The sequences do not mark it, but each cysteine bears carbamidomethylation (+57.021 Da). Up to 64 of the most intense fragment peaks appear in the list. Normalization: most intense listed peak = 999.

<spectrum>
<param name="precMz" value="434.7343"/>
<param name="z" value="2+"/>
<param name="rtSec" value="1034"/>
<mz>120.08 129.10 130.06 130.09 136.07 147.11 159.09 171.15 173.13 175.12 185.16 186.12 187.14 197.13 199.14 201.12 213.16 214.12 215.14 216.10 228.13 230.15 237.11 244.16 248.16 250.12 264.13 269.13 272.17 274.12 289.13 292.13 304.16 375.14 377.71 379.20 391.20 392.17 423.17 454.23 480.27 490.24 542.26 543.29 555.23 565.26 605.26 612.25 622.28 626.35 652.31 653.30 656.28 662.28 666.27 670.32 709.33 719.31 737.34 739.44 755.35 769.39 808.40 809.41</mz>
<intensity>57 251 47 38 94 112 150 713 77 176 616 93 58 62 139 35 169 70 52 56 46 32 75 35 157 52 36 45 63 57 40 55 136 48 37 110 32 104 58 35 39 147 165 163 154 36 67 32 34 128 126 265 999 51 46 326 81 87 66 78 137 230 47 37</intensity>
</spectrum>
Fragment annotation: 147.11 (y1 +K), 248.16 (y2 +T), 379.20 (y3 +M), 542.26 (y4 +Y), 670.32 (y5 +Q), 769.39 (y6 +V), 199.14 (b2 +VV), 129.10 (y1-H2O), 130.09 (y1-NH3), 230.15 (y2-H2O), 652.31 (y5-H2O), 653.30 (y5-NH3), 171.15 (a2), 391.20 (internal-VQY), 423.17 (internal-QYM), 136.07 (imm Y)
Potential peptides:
- VVQYMTK (confidence 99%)
Modifications: none | Theoretical neutral mass: 867.4524 Da | Precursor mass error: +1.9 ppm | Intensity explained: 36% | Cleavages seen: 6 of 6 | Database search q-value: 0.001 | From protein: PCI domain-containing protein (rpn-5, Q19324) | Protein's organism: Caenorhabditis elegans | Residues the ladder does not order: none

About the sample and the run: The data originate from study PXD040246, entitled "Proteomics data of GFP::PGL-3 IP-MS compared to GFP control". The sample was sourced from Caenorhabditis elegans. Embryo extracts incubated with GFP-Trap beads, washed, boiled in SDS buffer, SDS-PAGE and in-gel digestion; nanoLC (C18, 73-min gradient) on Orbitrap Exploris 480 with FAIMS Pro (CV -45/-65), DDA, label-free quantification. Recorded for this sample: material: embryos; treatment: heat stress (26 °C); extract: GFP-Trap immunoprecipitation. Protease for the digest: trypsin. Which instrument and fragmentation? Orbitrap Exploris 480 and HCD.